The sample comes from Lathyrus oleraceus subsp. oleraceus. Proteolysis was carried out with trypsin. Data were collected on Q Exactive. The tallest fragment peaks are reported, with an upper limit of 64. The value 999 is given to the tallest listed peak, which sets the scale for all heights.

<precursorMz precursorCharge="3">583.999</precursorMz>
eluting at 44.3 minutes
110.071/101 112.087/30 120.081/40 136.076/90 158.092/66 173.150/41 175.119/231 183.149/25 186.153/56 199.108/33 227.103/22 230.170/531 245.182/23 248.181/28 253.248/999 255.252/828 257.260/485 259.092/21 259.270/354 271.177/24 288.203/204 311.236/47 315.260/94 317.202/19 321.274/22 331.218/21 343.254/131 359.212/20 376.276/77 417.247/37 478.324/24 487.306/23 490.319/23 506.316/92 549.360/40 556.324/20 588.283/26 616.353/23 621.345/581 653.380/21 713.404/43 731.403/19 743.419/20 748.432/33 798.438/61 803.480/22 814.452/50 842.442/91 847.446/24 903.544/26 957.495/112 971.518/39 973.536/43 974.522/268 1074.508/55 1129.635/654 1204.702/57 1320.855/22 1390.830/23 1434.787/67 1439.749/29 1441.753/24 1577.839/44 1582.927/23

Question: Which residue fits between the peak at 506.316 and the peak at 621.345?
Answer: The gap is 115.029, which matches aspartate (D), residue mass 115.027.

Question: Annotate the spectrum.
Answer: y1 +R at 175.12; y2 +L at 288.20; y3 +E at 417.25; y5 +K[+229.1629]E at 903.54; y7 +PE at 1129.64; b1 +[+229.1629]-L at 343.25; b2 +Y at 506.32; b3 +D at 621.35; b5 +PE at 847.45; b6 +K[+229.1629] at 1204.70; y1-17 at 158.09; y2-17 at 271.18; y7-18(2+) at 556.32; a1 at 315.26; a2 at 478.32; int EK[+229.1629]E at 616.35; int PEK[+229.1629]E at 713.40; int PEK[+229.1629]EE at 842.44; immonium R-17 at 112.09; immonium Y at 136.08; intact tag at 230.17

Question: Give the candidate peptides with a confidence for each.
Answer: [+229.1629]-LYDPEK[+229.1629]EELR (99%)

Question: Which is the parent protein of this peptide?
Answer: ubiquitinyl hydrolase 1 (KIW84_020771, A0A9D4Y5Y5, Pisum sativum), residues 732 to 741; number of other genes with the same peptide: 4.

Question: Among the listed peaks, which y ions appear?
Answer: y1, y2, y3, y5 and y7.

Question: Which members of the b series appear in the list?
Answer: b1, b2, b3, b5 and b6.

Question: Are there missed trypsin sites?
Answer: 1, C-terminal to K6.